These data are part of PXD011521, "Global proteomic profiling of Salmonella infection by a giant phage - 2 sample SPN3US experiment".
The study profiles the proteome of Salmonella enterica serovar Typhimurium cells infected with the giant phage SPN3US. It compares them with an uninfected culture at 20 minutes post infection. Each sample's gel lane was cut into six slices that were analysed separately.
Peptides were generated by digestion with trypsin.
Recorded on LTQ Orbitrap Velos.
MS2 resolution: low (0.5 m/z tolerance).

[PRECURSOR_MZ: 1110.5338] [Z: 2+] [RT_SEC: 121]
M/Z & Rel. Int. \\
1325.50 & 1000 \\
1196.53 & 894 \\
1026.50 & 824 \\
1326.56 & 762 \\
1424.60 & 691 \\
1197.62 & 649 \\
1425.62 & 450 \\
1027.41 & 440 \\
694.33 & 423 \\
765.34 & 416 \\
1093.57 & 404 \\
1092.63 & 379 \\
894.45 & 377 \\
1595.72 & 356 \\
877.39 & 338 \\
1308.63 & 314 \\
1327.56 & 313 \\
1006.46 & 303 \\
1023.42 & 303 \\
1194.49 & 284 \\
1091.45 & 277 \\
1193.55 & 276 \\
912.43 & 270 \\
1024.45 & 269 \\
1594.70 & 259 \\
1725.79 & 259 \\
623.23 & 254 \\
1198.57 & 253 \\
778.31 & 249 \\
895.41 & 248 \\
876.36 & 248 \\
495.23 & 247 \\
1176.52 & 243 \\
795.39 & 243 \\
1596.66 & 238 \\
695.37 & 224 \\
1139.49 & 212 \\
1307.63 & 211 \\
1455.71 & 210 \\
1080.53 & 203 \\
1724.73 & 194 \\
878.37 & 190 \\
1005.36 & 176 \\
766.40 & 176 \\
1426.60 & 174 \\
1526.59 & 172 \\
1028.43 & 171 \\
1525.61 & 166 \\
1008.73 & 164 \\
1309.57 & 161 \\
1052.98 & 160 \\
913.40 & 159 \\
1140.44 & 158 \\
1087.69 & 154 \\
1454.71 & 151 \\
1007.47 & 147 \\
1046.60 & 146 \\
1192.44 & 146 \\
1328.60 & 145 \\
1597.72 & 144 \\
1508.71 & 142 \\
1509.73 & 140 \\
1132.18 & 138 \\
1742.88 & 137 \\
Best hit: NTDFFGLVEGLN[+0.9840]FAAQYQGK (75%) / NTDFFGLVEGLNFAAQYQGK via the M+1 peak (5%) / other (20%)
Fragment assignments under the best match: 495.23 y4, 623.23 y5, 694.33 y6, 695.37 y6 13C, 765.34 y7, 766.40 y7 13C, 778.31 b7-NH3, 795.39 b7, 876.36 b8-H2O, 877.39 b8-NH3, 878.37 b8-NH3 13C, 894.45 b8, 912.43 y8, 913.40 y8 13C, 1005.36 b9-H2O, 1006.46 b9-NH3, 1007.47 b9-NH3 13C, 1023.42 b9, 1080.53 b10, 1176.52 b11-NH3, 1193.55 b11, 1308.63 b12, 1326.56 y12, 1327.56 y12 13C, 1425.62 y13, 1426.60 y13 13C, 1455.71 b13, 1508.71 b14-H2O, 1509.73 b14-H2O 13C, 1526.59 b14, 1595.72 y15, 1596.66 y15 13C, 1597.72 b15, 1725.79 b16, 1742.88 y16